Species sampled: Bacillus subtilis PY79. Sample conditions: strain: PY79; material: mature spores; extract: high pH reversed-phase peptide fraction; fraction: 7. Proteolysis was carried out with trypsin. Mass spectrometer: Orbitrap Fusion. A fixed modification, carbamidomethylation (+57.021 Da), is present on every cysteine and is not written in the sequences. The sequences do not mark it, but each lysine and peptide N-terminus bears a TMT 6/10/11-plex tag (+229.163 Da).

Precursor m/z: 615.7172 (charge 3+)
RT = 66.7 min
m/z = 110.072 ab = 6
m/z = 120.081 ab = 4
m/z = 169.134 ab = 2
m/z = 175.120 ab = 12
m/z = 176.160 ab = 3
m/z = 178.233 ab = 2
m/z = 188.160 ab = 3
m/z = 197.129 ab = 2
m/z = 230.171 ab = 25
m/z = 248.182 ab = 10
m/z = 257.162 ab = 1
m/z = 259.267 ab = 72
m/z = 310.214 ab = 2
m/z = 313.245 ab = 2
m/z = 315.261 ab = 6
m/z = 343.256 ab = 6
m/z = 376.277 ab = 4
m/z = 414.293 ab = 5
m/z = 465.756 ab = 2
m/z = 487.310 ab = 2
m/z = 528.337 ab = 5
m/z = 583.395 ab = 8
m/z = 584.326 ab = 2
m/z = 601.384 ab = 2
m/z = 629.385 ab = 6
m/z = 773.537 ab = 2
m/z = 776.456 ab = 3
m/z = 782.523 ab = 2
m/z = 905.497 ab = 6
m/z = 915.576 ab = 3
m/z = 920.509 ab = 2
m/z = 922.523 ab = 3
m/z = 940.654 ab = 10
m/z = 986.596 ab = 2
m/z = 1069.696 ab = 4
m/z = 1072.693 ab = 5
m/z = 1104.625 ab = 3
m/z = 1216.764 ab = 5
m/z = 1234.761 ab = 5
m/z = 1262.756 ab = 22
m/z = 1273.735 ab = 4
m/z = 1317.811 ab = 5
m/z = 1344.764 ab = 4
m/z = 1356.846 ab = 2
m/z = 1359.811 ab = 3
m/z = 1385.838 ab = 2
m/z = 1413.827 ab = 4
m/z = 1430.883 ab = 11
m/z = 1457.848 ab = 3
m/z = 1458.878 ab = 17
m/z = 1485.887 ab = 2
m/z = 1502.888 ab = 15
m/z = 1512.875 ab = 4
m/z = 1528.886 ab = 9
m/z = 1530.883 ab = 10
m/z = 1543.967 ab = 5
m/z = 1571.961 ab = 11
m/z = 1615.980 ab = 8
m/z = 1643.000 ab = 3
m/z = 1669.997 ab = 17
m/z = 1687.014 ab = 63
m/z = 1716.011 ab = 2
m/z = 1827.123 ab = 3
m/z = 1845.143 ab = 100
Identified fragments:
1845.143	precursor
230.171	intact tag
1262.756	b(7)
1458.878	b(9)
1502.888	y(11)
175.120	y(1)
1430.883	a(9)
1571.961	b(10)
940.654	y(6)
583.395	y(5)
343.256	b(1)
905.497	b(6)
629.385	b(4)
315.261	a(1)
1216.764	y(8)
1234.761	a(7)
528.337	b(3)
1317.811	y(9)
1543.967	a(10)
414.293	b(2)
1069.696	y(7)
120.081	imm(F)
1359.811	b(8)
776.456	b(5)
310.214	internal PVL
257.162	y(2)-NH3
Sequence: LANTFEKPVLVR
Estimated probability: 99%
PTMs: only the fixed ones | Molecular formula: C80[13C]8H147N19[15N]2O21 | Theoretical neutral mass: 1844.1289 Da | Precursor mass error: +0.4 ppm | Neutral mass: 1844.130 Da